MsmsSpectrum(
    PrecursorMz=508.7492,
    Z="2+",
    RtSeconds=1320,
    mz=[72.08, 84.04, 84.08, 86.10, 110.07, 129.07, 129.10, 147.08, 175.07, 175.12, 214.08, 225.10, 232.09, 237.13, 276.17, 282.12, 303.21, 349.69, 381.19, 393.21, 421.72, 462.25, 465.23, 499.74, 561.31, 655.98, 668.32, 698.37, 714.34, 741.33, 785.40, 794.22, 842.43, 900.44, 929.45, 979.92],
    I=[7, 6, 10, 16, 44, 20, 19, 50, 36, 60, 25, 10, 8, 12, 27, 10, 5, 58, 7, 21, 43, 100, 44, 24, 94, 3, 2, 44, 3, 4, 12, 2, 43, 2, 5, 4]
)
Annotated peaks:
175.12	y1 +R
276.17	y2 +T
462.25	y3 +W
561.31	y4 +V
698.37	y5 +H
349.69	y5++
785.40	y6 +S
393.21	y6++
842.43	y7 +G
421.72	y7++
465.23	y8++ +S
175.07	b2 +SS
232.09	b3 +G
741.33	b7
214.08	b3-H2O
147.08	a2
499.74	precursor-H2O++
225.10	internal SH
237.13	internal HV
282.12	internal GSH
381.19	internal GSHV
72.08	imm. V
110.07	imm. H
First choice: SSGSHVWTR
Confidence in the match: 0.99
Molecular formula: C43H65N15O14 | Monoisotopic mass: 1015.4835 Da | Precursor error: +0.3 ppm | Share of listed intensity explained: 89% | Source protein: Chromatin remodeling regulator CECR2 (Cecr2, E9Q2Z1) | Protein positions: 548-556 | Neutral mass: 1015.484 Da | Residues the ladder does not order: none

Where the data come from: organism=Mus musculus. Conditions of this sample: material: nuclear extract; extract: GFP-trap immunoprecipitate. Digestion enzyme: trypsin. MS2 spectra: HCD, acquired on Q Exactive HF-X.